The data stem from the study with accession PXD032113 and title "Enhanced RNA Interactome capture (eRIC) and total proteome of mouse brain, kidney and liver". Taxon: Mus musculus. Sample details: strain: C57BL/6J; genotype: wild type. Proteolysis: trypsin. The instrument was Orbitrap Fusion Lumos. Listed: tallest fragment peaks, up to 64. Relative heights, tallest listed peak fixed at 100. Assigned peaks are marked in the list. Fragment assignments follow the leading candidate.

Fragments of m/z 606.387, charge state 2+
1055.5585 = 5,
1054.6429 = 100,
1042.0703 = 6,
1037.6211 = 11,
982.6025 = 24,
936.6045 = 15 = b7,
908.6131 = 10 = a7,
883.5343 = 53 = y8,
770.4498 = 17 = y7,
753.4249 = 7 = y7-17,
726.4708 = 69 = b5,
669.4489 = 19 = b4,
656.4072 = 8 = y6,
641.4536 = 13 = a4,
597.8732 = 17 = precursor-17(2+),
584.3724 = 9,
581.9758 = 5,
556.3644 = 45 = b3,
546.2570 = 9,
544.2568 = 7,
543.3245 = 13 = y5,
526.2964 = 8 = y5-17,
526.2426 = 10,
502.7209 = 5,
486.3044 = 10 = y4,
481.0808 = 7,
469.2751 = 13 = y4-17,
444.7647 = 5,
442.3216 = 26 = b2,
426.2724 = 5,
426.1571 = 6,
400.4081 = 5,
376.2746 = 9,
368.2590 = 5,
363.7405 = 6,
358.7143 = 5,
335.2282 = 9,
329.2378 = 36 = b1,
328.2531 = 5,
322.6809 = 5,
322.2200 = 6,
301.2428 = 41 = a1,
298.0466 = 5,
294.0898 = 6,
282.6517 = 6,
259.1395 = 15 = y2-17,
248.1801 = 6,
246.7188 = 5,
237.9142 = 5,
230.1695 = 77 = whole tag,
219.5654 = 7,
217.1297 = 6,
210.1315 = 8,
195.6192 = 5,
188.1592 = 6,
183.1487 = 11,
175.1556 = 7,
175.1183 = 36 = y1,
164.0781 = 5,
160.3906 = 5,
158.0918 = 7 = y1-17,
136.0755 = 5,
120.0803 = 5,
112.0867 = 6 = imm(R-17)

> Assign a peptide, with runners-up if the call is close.
(tmt)-VLNLGPITR - 0.99

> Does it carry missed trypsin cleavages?
None.

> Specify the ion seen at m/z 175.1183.
Peak m/z 175.1183 -> y1: the last residue (R), charge 1+.

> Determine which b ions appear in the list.
b1, b2, b3, b4, b5 and b7.

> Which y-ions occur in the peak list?
y1, y4, y5, y6, y7 and y8.